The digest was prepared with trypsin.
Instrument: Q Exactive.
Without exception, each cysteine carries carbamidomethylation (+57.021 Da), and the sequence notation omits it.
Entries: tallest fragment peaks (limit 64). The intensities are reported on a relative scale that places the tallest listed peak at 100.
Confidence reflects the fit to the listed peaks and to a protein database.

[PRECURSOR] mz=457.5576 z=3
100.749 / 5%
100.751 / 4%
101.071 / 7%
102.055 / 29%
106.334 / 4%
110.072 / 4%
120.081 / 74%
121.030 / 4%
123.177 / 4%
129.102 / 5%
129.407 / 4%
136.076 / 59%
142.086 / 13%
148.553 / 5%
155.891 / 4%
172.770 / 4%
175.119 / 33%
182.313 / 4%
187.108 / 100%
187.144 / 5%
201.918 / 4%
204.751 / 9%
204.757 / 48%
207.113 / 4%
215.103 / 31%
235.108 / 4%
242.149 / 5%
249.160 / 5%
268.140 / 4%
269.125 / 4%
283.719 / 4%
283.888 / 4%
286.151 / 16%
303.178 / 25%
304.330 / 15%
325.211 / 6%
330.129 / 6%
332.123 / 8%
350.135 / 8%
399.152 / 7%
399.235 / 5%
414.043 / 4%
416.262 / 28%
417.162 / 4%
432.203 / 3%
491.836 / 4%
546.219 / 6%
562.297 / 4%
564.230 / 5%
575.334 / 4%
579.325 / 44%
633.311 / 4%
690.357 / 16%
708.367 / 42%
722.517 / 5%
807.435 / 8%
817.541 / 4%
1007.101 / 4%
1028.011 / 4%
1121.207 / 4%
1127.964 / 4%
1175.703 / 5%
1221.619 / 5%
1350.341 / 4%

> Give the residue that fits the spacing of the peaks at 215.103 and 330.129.
The residue mass of aspartate (D) is 115.027, which matches the gap of 115.026.

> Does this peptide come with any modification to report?
Modifications to report: none.

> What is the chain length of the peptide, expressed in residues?
It has 11 residues.

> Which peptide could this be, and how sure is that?
#1 DVDSFVEYLQR - 99%

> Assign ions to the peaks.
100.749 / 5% [unknown]
100.751 / 4% [unknown]
101.071 / 7% [Q immonium]
102.055 / 29% [E immonium]
106.334 / 4% [unknown]
110.072 / 4% [unknown]
120.081 / 74% [F immonium]
121.030 / 4% [unknown]
123.177 / 4% [unknown]
129.102 / 5% [unknown]
129.407 / 4% [unknown]
136.076 / 59% [Y immonium]
142.086 / 13% [unknown]
148.553 / 5% [unknown]
155.891 / 4% [unknown]
172.770 / 4% [unknown]
175.119 / 33% [y_1]
182.313 / 4% [unknown]
187.108 / 100% [a_2]
187.144 / 5% [unknown]
201.918 / 4% [unknown]
204.751 / 9% [unknown]
204.757 / 48% [unknown]
207.113 / 4% [internal-SF-CO]
215.103 / 31% [b_2]
235.108 / 4% [internal-SF]
242.149 / 5% [internal-LQ]
249.160 / 5% [unknown]
268.140 / 4% [unknown]
269.125 / 4% [unknown]
283.719 / 4% [unknown]
283.888 / 4% [unknown]
286.151 / 16% [y_2-NH3]
303.178 / 25% [y_2]
304.330 / 15% [unknown]
325.211 / 6% [unknown]
330.129 / 6% [b_3]
332.123 / 8% [internal-DSF-H2O]
350.135 / 8% [internal-DSF]
399.152 / 7% [b_4-H2O]
399.235 / 5% [y_3-NH3]
414.043 / 4% [unknown]
416.262 / 28% [y_3]
417.162 / 4% [b_4]
432.203 / 3% [unknown]
491.836 / 4% [unknown]
546.219 / 6% [b_5-H2O]
562.297 / 4% [y_4-NH3]
564.230 / 5% [b_5]
575.334 / 4% [unknown]
579.325 / 44% [y_4]
633.311 / 4% [unknown]
690.357 / 16% [y_5-H2O]
708.367 / 42% [y_5]
722.517 / 5% [unknown]
807.435 / 8% [y_6]
817.541 / 4% [unknown]
1007.101 / 4% [unknown]
1028.011 / 4% [unknown]
1121.207 / 4% [unknown]
1127.964 / 4% [unknown]
1175.703 / 5% [unknown]
1221.619 / 5% [unknown]
1350.341 / 4% [unknown]

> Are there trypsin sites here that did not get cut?
There are none.

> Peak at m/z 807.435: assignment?
m/z 807.435 is labelled y_6, which refers to the last 6 residues (VEYLQR), charge 1+.